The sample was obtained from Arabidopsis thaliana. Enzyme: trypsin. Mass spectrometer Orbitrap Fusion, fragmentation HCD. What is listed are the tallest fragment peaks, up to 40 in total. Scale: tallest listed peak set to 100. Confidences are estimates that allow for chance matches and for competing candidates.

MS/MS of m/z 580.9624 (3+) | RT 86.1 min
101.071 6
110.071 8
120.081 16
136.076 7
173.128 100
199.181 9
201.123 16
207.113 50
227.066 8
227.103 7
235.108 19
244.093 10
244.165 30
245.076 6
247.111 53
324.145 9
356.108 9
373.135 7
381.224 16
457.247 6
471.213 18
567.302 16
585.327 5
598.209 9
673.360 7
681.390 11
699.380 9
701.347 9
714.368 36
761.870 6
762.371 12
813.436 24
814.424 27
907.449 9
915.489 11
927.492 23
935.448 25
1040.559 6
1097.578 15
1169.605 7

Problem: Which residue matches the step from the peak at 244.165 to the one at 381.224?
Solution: It works out to 137.059, which fits histidine (H) (residue mass 137.059).

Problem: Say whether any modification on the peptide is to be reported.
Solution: No modification to report.

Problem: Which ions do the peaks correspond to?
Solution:
  173.128 a2
  714.368 y5
  244.165 y2
  813.436 y6
  471.213 internal FWH
  201.123 b2
  120.081 imm(F)
  381.224 y3
  567.302 y4
  1097.578 y10
  762.371 y14-NH3²⁺
  244.093 internal QD
  324.145 internal WH
  110.071 imm(H)
  227.066 internal DE-H2O
  373.135 internal QDE
  1040.559 y9
  245.076 internal DE
  101.071 imm(Q)
  761.870 y14-H2O²⁺

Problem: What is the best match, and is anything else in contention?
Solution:
#1 SIQDEAGGGLVFWHPK | 99%